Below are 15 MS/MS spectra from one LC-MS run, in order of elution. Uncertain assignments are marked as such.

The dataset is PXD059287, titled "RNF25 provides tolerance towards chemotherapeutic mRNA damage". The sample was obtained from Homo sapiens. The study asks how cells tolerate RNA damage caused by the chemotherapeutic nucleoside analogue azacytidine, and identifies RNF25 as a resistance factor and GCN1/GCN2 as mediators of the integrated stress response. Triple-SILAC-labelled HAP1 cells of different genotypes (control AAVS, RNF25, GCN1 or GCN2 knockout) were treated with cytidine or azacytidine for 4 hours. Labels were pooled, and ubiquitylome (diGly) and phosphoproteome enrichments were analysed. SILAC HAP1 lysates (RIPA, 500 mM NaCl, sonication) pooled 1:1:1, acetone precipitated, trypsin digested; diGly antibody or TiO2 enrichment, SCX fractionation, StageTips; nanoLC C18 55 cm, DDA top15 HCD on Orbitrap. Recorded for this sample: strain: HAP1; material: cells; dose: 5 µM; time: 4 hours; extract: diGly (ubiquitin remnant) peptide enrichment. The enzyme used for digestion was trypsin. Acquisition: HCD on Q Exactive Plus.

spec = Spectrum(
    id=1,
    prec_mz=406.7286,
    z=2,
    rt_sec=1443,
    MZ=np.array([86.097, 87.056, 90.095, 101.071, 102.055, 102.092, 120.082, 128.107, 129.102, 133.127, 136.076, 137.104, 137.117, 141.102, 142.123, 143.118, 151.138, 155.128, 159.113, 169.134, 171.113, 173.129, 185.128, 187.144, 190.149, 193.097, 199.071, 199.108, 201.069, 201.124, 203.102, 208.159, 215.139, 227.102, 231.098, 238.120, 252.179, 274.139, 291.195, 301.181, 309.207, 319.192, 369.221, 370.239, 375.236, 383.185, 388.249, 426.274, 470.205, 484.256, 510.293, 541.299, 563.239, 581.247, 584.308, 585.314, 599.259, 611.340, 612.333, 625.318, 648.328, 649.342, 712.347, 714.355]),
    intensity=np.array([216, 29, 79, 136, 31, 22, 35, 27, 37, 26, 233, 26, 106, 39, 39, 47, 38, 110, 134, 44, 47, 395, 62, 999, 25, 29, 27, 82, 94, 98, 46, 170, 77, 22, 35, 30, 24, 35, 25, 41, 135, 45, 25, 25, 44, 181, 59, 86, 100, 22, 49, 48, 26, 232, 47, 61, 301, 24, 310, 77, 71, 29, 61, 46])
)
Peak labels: 86.10 = imm L/I, 101.07 = imm Q, 173.13 = a2, 185.13 = y1, 201.12 = b2, 426.27 = y3, 541.30 = y4, 612.33 = y5
Hits:
1) VTADQLR[+10.0083] 0.50

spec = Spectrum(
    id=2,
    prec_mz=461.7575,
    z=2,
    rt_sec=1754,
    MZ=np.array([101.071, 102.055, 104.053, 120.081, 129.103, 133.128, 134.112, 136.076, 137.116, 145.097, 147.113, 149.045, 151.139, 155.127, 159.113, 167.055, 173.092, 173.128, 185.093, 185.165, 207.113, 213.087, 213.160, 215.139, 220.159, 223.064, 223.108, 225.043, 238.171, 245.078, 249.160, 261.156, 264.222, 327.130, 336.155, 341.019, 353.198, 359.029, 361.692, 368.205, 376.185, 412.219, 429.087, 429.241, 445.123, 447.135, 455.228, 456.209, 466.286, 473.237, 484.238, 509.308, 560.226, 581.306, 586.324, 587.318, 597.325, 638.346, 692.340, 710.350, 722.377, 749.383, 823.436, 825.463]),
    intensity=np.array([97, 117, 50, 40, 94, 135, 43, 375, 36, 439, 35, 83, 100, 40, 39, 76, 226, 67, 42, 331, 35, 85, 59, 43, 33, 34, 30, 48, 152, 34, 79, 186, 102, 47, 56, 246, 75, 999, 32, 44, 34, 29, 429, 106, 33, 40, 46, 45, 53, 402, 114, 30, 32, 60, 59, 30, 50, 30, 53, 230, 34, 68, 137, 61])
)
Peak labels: 102.06 = imm E, 133.13 = y1-H2O, 134.11 = y1-NH3, 151.14 = y1, 185.17 = a2, 213.16 = b2, 264.22 = y2, 412.22 = y7(2+), 466.29 = y4, 581.31 = y5, 692.34 = y6-H2O, 710.35 = y6, 823.44 = y7
Hits:
1) VLEDSDLK[+4.0251] 0.99

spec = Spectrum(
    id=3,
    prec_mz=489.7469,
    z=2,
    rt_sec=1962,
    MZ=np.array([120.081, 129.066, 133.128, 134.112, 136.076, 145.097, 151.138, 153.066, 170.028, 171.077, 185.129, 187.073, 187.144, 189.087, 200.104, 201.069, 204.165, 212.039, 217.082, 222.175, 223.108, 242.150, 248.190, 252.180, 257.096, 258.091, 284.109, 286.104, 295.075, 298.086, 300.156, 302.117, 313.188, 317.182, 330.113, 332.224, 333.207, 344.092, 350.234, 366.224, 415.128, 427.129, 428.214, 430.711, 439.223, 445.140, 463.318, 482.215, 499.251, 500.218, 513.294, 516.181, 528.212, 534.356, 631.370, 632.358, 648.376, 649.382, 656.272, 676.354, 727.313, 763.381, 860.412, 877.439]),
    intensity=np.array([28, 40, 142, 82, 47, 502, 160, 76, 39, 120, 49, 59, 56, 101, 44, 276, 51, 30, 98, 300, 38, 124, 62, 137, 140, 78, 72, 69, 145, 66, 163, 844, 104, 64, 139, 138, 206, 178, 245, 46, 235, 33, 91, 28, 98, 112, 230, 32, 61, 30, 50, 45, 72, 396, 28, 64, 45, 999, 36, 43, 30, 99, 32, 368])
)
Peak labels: 133.13 = y1-H2O, 134.11 = y1-NH3, 151.14 = y1, 185.13 = internal AL, 187.07 = internal DA, 200.10 = internal QA, 204.17 = y2-H2O, 222.18 = y2, 242.15 = internal LQ, 300.16 = internal DAL, 302.12 = a2, 313.19 = internal ALQ, 330.11 = b2, 332.22 = y3-H2O, 333.21 = y3-NH3, 344.09 = internal C[+125.0477]D, 350.23 = y3, 415.13 = internal C[+125.0477]DA, 427.13 = b3-H2O, 428.21 = internal DALQ, 430.71 = y7-NH3(2+), 439.22 = y7(2+), 445.14 = b3, 463.32 = y4, 516.18 = b4, 528.21 = internal C[+125.0477]DAL, 534.36 = y5, 631.37 = y6-H2O, 632.36 = y6-NH3, 649.38 = y6, 860.41 = y7-NH3, 877.44 = y7
Hits:
1) TC[+125.0477]DALQAK[+4.0251] 0.90

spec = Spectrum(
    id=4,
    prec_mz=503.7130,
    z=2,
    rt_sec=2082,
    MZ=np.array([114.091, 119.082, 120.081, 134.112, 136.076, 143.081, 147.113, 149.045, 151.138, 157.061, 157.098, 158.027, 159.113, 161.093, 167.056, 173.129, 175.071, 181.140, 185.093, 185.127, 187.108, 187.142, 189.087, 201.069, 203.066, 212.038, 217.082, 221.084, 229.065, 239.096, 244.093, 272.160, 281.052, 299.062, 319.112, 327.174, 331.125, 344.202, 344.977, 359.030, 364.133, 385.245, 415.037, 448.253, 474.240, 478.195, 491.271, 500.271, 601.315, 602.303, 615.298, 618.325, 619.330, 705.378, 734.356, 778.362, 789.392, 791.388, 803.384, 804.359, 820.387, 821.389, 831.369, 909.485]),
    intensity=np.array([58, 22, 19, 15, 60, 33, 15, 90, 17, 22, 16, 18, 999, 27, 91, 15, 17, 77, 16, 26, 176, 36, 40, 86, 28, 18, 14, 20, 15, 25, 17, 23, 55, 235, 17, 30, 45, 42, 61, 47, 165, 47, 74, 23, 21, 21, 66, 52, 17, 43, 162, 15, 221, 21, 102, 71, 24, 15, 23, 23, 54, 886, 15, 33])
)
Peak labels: 136.08 = imm Y, 185.13 = y1, 201.07 = a1, 272.16 = y2, 364.13 = a2, 385.25 = y3, 500.27 = y4, 615.30 = y5, 778.36 = y6
Hits:
1) C[+125.0477]YDDLSR[+10.0083] 0.90

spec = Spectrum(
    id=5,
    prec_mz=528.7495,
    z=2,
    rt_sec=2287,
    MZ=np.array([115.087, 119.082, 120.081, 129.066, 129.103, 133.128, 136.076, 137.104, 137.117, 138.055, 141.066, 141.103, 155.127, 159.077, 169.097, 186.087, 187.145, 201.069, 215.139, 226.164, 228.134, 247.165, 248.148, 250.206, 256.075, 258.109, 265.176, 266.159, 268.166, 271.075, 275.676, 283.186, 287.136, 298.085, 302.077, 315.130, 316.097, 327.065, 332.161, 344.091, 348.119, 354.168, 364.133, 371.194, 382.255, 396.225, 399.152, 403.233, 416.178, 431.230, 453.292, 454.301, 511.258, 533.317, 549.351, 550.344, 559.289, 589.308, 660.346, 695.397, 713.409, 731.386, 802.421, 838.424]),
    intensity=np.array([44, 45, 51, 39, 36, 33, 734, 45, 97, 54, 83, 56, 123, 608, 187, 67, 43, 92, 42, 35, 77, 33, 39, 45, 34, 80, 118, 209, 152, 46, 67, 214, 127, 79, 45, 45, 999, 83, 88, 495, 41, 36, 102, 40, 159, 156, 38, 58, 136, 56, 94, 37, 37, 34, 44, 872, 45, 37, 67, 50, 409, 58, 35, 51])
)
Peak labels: 136.08 = imm Y, 137.12 = y1-H2O, 141.10 = internal PA-CO, 155.13 = y1, 169.10 = internal PA, 228.13 = internal VQ, 265.18 = y2-H2O, 266.16 = y2-NH3, 268.17 = internal PAV, 275.68 = y5(2+), 283.19 = y2, 316.10 = a2, 332.16 = internal YPA, 344.09 = b2, 382.26 = y3, 396.23 = internal PAVQ, 431.23 = internal YPAV, 453.29 = y4, 533.32 = y5-NH3, 550.34 = y5, 713.41 = y6
Hits:
1) DC[+125.0477]YPAVQK[+8.0142] 0.90

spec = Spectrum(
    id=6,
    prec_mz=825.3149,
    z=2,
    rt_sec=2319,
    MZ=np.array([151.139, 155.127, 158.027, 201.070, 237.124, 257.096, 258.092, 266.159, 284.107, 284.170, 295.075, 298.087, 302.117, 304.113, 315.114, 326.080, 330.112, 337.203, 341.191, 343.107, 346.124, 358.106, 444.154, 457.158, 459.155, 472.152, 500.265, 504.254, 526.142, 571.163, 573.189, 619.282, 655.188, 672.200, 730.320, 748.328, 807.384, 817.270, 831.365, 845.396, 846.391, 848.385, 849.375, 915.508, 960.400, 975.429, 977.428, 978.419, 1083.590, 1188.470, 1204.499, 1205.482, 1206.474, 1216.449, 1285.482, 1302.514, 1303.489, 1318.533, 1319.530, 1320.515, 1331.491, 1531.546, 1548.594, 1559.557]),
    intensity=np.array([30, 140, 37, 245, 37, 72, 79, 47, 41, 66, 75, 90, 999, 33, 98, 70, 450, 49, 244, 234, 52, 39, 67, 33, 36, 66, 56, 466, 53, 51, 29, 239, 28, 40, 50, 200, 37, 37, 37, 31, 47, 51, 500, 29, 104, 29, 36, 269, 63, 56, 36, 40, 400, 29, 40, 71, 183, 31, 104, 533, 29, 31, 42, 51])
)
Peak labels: 155.13 = y1, 266.16 = y2-H2O, 284.17 = y2, 302.12 = a2, 315.11 = internal C[+125.0477]N-CO, 330.11 = b2, 341.19 = y3, 343.11 = internal C[+125.0477]N, 346.12 = internal TED, 358.11 = internal C[+125.0477]E, 444.15 = b3, 459.16 = internal C[+125.0477]ET, 472.15 = internal NC[+125.0477]E, 504.25 = y4, 571.16 = internal C[+125.0477]NC[+125.0477], 619.28 = y5, 655.19 = b4-NH3, 730.32 = y6-H2O, 748.33 = y6, 831.37 = y7-H2O, 849.38 = y7, 960.40 = y8-H2O, 978.42 = y8, 1188.47 = y9-H2O, 1206.47 = y9, 1302.51 = y10-H2O, 1303.49 = y10-NH3, 1320.52 = y10, 1531.55 = y11-NH3
Hits:
1) TC[+125.0477]NC[+125.0477]ETEDYGEK[+8.0142] 0.90

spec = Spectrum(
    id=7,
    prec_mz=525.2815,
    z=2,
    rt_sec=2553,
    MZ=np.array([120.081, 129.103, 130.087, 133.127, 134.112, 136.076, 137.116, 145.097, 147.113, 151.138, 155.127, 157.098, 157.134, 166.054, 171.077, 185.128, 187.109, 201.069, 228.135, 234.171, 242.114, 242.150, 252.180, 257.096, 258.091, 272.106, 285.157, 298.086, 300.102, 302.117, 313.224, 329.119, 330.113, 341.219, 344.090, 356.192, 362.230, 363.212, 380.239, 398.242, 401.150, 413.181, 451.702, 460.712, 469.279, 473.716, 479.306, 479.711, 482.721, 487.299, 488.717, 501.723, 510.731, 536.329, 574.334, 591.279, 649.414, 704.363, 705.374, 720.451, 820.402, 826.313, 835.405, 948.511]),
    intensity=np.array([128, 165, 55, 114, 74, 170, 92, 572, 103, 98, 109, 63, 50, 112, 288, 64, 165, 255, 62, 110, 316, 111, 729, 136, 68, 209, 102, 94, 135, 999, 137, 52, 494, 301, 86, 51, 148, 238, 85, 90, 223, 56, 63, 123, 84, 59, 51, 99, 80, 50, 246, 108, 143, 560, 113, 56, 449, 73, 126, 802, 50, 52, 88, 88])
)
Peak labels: 129.10 = internal GV-CO, 137.12 = y1-H2O, 155.13 = y1, 157.10 = internal GV, 157.13 = internal AL-CO, 185.13 = internal AL, 228.14 = internal VQ, 234.17 = y2-H2O, 242.15 = internal ALG, 252.18 = y2, 272.11 = internal C[+125.0477]A-CO, 285.16 = internal GVQ, 300.10 = internal C[+125.0477]A, 302.12 = a2, 330.11 = b2, 341.22 = internal ALGV, 362.23 = y3-H2O, 363.21 = y3-NH3, 380.24 = y3, 398.24 = internal LGVQ, 401.15 = b3, 479.31 = y4, 536.33 = y5, 649.41 = y6, 720.45 = y7, 948.51 = y8
Hits:
1) TC[+125.0477]ALGVQPK[+8.0142] 0.90

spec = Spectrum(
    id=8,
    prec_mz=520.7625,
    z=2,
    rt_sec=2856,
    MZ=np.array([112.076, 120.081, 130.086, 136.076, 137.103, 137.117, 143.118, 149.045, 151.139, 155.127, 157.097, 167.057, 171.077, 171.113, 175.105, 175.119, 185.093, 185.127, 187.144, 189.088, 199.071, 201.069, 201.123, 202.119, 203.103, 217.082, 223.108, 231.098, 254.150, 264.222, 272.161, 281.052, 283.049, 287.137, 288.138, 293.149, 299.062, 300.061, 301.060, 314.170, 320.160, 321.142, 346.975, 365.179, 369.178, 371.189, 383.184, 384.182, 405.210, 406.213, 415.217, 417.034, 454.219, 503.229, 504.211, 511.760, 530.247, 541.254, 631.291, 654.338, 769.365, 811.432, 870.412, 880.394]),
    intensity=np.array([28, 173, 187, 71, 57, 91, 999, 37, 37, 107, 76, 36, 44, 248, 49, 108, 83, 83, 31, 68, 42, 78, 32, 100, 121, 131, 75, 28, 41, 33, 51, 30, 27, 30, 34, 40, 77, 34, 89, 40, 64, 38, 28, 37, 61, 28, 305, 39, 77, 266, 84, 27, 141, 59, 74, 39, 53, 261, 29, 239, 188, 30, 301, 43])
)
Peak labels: 137.12 = y1-H2O, 143.12 = a2, 155.13 = y1, 171.11 = b2, 189.09 = internal TD-CO, 199.07 = internal TD-H2O, 201.12 = internal LS, 217.08 = internal TD, 254.15 = b3-H2O, 272.16 = b3, 369.18 = b4-H2O, 383.18 = y2, 454.22 = y3, 511.76 = prec-H2O(2+), 541.25 = y4, 654.34 = y5, 769.37 = y6, 870.41 = y7
Hits:
1) GLTDLSAC[+125.0477]K[+8.0142] 0.90

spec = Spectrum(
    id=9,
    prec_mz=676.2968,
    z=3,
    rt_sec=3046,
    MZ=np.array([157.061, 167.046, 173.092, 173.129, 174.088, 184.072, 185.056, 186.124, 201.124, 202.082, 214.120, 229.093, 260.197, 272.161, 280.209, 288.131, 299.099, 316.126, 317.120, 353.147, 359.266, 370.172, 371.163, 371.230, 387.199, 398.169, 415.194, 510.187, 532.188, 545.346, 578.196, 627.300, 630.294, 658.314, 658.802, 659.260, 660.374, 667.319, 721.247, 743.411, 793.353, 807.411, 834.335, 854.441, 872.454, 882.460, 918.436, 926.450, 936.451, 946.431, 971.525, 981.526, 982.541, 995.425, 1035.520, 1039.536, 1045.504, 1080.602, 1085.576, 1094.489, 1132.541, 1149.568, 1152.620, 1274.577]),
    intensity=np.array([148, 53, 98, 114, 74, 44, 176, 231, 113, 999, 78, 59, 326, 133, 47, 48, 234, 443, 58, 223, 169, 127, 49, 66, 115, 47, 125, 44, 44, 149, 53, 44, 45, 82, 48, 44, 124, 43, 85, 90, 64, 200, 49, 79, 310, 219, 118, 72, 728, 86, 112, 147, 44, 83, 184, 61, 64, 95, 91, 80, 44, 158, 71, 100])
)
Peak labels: 630.29 = y5, 721.25 = b6, 793.35 = y6, 834.34 = b7, 995.43 = y8, 1094.49 = y9
Hits:
1) TDM[+15.9949]DNQIVVSDYAQMDR[+10.0083] 0.75

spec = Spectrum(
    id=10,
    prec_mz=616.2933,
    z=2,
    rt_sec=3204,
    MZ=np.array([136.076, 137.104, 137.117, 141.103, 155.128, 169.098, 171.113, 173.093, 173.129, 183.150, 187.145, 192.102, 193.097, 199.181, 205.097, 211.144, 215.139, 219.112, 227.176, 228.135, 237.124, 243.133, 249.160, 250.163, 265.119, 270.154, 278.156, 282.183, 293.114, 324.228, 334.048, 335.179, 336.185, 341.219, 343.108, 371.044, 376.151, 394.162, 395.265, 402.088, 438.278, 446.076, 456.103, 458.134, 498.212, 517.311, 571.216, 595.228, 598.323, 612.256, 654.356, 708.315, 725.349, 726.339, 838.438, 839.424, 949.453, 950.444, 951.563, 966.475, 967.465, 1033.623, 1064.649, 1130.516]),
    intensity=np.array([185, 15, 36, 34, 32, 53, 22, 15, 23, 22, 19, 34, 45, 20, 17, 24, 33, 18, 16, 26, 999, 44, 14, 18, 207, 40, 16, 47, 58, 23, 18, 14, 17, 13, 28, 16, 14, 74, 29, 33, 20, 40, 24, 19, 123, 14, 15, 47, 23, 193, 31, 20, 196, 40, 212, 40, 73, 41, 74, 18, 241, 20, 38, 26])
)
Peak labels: 136.08 = imm Y, 137.12 = y1-H2O, 155.13 = y1, 199.18 = internal LL-CO, 215.14 = internal EL-CO, 227.18 = internal LL, 228.14 = internal LN, 237.12 = a2, 243.13 = internal EL, 265.12 = b2, 270.15 = y2, 293.11 = internal YE, 341.22 = internal LLN, 343.11 = internal NC[+125.0477], 376.15 = b3-H2O, 394.16 = b3, 458.13 = internal NC[+125.0477]D, 498.21 = y3, 571.22 = internal LNC[+125.0477]D, 595.23 = y4-NH3, 612.26 = y4, 708.32 = y5-NH3, 949.45 = y7-H2O, 950.44 = y7-NH3, 967.47 = y7
Hits:
1) TYELLNC[+125.0477]DK[+8.0142] 0.90

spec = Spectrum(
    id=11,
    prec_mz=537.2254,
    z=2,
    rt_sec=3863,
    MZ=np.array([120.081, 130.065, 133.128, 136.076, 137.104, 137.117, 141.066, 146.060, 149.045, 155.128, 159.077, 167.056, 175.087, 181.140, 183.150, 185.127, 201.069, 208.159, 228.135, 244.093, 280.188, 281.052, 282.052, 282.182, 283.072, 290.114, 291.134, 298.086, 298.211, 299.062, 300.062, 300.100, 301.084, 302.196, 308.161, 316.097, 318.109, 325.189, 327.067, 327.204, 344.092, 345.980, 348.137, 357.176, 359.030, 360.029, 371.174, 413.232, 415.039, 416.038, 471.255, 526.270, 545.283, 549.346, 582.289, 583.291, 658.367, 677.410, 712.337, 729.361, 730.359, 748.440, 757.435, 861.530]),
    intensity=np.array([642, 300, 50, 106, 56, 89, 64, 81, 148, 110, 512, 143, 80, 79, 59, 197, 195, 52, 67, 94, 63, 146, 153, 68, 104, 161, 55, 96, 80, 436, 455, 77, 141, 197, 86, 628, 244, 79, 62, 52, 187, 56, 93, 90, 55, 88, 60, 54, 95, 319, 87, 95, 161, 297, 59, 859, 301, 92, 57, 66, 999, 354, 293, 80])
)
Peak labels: 120.08 = imm F, 185.13 = y1, 298.21 = y2, 316.10 = a2, 344.09 = b2, 526.27 = y3, 583.29 = y4, 730.36 = y5
Hits:
1) DC[+125.0477]FGC[+125.0477]LR[+10.0083] 0.85

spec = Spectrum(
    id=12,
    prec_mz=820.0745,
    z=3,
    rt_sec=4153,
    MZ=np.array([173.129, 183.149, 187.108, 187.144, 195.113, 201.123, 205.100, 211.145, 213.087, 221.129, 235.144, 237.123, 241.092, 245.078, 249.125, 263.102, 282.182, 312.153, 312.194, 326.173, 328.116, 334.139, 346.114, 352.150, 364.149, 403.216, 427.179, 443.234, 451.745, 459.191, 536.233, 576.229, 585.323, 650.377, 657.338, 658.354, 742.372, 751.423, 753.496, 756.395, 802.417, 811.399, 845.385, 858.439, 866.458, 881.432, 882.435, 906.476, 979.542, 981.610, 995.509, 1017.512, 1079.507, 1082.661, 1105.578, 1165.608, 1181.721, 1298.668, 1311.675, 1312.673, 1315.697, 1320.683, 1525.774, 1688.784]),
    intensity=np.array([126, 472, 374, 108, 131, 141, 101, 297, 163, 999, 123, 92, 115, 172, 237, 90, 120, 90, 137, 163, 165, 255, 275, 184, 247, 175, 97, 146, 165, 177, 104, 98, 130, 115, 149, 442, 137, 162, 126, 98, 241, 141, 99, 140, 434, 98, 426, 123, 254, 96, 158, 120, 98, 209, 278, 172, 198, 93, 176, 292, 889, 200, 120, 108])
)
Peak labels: 221.13 = a2, 249.13 = b2, 282.18 = internal PLA, 334.14 = internal STY-H2O, 352.15 = internal STY, 364.15 = b3, 576.23 = b5-H2O, 658.35 = y11(2+), 906.48 = y7, 1017.51 = y8-NH3, 1105.58 = y9, 1298.67 = y11-NH3, 1315.70 = y11
Hits:
1) TFDETVSTYVPLAQQVEDFHK[+4.0251] 0.70

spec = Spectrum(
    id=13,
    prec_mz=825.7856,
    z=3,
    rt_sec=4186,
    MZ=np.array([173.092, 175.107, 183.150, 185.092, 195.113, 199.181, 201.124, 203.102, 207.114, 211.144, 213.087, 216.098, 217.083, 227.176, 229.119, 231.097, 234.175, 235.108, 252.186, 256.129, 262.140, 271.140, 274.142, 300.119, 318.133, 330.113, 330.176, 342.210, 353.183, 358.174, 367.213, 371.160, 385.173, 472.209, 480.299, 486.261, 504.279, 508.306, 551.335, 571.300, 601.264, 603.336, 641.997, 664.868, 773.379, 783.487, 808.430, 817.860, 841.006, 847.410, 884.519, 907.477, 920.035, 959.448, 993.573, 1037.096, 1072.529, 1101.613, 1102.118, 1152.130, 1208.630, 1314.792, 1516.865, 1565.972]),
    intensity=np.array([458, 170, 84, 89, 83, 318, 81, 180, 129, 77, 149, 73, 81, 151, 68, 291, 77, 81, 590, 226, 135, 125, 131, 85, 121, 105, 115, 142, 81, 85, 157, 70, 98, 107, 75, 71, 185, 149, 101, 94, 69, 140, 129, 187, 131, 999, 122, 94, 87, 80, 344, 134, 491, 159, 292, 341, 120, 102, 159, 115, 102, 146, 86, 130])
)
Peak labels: 173.09 = b2, 175.11 = y3-H2O(2+), 183.15 = internal PI-CO, 185.09 = internal DP-CO, 199.18 = internal IL-CO, 201.12 = internal LD-CO, 203.10 = internal TE-CO, 207.11 = internal SF-CO, 211.14 = internal PI, 213.09 = internal DP, 217.08 = internal ES, 227.18 = internal IL, 229.12 = internal LD, 231.10 = internal TE, 234.18 = y2-H2O, 235.11 = internal SF, 252.19 = y2, 256.13 = b3-H2O, 274.14 = b3, 300.12 = internal SDP, 318.13 = internal TES, 367.21 = y3, 371.16 = internal ASDP, 385.17 = b4-H2O, 472.21 = b5-H2O, 480.30 = y4, 551.34 = y5, 783.49 = y14(2+), 841.01 = y15(2+), 884.52 = y16(2+), 920.04 = y17(2+), 993.57 = y18(2+), 1037.10 = y19(2+), 1101.61 = y20(2+), 1102.12 = y20(2+) M+1, 1152.13 = y21(2+), 1565.97 = y14
Hits:
1) TATESFASDPILYR[+6.0201]PVAVALDTK[+4.0251] 0.99

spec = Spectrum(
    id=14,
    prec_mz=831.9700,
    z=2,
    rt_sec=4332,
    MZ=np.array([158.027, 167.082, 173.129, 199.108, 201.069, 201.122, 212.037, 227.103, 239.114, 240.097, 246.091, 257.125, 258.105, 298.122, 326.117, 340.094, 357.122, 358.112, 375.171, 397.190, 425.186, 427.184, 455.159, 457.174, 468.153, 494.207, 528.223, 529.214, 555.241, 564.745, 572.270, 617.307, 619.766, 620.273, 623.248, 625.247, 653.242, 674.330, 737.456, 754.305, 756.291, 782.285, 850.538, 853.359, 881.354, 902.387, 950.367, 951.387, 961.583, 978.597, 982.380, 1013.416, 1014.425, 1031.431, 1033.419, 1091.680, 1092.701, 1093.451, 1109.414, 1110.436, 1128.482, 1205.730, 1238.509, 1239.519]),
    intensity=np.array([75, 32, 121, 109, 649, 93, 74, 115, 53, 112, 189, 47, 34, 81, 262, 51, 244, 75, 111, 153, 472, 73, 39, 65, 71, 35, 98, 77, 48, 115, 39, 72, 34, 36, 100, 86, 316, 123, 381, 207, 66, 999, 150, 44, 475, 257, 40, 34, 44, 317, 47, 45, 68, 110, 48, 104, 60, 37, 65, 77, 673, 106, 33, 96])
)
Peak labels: 173.13 = a2, 201.12 = b2, 555.24 = b5-NH3, 572.27 = b5, 737.46 = y7, 850.54 = y8, 978.60 = y9, 1091.68 = y10, 1205.73 = y11
Hits:
1) SLEQNIQLPAALLSR[+10.0083] 0.65

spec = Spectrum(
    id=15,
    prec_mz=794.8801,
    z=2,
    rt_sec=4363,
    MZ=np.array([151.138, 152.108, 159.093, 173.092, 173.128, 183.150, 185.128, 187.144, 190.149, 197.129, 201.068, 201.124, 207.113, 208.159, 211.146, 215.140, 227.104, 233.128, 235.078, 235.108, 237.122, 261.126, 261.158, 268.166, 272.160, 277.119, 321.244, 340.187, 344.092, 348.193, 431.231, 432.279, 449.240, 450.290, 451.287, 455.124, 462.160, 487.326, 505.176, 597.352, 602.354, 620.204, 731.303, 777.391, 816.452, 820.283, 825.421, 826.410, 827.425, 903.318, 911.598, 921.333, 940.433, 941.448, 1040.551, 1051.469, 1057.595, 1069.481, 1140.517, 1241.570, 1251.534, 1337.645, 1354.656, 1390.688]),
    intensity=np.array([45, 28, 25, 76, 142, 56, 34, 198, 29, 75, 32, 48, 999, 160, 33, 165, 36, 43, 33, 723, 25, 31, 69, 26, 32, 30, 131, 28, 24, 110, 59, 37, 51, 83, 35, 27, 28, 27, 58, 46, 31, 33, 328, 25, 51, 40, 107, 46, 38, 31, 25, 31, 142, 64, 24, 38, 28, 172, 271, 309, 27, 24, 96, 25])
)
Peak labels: 151.14 = y1, 173.09 = internal TA, 187.14 = internal LT-CO, 190.15 = y2-H2O, 197.13 = internal LT-H2O, 207.11 = a2, 208.16 = y2, 215.14 = internal LT, 235.11 = b2, 261.16 = internal FL, 277.12 = internal FE, 321.24 = y3, 344.09 = internal DC[+125.0477], 348.19 = b3, 431.23 = b4-H2O, 432.28 = y4-H2O, 449.24 = b4, 450.29 = y4, 505.18 = internal C[+125.0477]FE, 597.35 = y5, 620.20 = internal EDC[+125.0477]F, 825.42 = y6, 940.43 = y7, 1051.47 = y8-H2O, 1069.48 = y8, 1140.52 = y9, 1241.57 = y10, 1337.65 = y11-NH3, 1354.66 = y11
Hits:
1) SFLTAEDC[+125.0477]FELGK[+4.0251] 0.90